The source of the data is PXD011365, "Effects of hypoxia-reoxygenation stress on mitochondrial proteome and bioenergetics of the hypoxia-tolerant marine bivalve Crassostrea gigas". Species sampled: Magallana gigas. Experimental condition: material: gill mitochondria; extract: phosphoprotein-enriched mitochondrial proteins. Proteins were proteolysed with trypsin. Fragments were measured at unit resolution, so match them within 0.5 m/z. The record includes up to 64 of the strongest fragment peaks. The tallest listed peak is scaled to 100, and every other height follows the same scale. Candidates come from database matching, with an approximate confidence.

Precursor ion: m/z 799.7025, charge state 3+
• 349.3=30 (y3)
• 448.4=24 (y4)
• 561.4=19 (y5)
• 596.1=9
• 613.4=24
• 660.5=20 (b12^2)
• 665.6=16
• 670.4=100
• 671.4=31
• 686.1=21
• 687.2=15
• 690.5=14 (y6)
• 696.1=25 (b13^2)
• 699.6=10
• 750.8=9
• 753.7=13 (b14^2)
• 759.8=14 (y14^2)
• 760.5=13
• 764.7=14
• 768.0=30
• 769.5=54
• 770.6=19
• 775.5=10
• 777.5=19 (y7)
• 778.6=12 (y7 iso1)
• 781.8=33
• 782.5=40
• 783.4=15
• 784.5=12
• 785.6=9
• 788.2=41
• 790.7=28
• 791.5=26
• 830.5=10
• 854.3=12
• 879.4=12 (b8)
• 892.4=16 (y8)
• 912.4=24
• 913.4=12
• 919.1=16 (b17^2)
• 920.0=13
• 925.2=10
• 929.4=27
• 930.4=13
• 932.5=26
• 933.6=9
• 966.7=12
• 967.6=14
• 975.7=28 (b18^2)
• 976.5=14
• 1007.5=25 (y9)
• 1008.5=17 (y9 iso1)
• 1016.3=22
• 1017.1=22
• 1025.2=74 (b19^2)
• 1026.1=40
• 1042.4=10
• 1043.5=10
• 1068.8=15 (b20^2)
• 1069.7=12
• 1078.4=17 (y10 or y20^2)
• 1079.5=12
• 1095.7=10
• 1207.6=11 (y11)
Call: KIESGYNSPDVEADDSELVSSR (confidence 99%)
Chemical formula: C99H157N27O42 | Calculated mass: 2396.0979 Da | Matched intensity: 32% | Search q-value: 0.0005 | Observed mass: 2396.086 Da